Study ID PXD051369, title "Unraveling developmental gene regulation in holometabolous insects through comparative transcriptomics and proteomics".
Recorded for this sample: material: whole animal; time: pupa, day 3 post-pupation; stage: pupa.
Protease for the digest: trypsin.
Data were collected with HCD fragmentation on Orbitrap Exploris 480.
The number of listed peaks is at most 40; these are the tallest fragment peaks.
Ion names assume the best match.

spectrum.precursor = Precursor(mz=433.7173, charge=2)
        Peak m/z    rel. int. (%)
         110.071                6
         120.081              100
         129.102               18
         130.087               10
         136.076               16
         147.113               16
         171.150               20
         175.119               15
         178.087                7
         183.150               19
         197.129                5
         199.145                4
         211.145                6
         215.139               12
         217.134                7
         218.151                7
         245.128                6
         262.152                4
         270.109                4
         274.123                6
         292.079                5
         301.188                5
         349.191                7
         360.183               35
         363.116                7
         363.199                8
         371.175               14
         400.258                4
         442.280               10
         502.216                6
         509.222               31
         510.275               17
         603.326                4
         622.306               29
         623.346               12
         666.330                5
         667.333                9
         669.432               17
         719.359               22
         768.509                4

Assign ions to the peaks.
ion	m/z
y_1	147.11
y_2	218.15
y_3	349.19
y_4	509.22
y_5	622.31
y_6	719.36
y_6++	360.18
b_2	245.13
y_1-H2O	129.10
y_1-NH3	130.09
a_2	217.13
internal PI-CO	183.15
internal PI	211.15
internal IC[+57.0215]	274.12
internal C[+57.0215]M	292.08
internal C[+57.0215]MA	363.12
internal PIC[+57.0215]	371.18
internal PIC[+57.0215]M	502.22
imm. F	120.08

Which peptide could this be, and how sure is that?
FPIC[+57.0215]MAK, probability 0.99